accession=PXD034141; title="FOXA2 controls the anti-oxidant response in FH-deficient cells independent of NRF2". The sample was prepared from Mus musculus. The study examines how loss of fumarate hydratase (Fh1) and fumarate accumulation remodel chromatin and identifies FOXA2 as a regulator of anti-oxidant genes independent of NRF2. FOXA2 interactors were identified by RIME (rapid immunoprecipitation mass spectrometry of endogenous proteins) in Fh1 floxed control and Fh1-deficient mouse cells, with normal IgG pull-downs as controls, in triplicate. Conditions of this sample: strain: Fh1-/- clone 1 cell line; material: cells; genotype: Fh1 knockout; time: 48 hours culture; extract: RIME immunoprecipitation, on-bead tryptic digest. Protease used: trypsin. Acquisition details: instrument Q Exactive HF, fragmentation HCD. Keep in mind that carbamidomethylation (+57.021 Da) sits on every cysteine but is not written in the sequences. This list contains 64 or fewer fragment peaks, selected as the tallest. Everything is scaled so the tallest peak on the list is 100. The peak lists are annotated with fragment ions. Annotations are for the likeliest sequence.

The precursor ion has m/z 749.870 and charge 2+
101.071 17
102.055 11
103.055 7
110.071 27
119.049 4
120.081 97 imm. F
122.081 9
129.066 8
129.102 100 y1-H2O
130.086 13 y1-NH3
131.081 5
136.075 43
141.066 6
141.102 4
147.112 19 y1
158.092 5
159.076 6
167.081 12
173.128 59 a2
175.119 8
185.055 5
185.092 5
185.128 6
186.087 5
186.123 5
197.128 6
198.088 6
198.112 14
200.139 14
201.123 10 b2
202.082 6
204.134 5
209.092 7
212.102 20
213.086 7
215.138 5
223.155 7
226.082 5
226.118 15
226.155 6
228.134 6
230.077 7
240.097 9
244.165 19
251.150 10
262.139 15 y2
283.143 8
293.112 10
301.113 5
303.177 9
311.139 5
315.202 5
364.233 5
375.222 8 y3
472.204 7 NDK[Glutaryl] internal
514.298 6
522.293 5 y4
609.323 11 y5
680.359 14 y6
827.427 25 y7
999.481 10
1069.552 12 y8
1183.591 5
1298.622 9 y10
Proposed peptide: SLNDK[Glutaryl]FASFIDK (90%)
Formula: C68H103N15O23
Calculated monoisotopic mass: 1497.7351 Da
Intensity explained: 48%
Bonds covered: 9 of 11
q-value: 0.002
Source protein: Keratin, type II cytoskeletal 1 (Krt1, P04104)
Protein positions: 194-205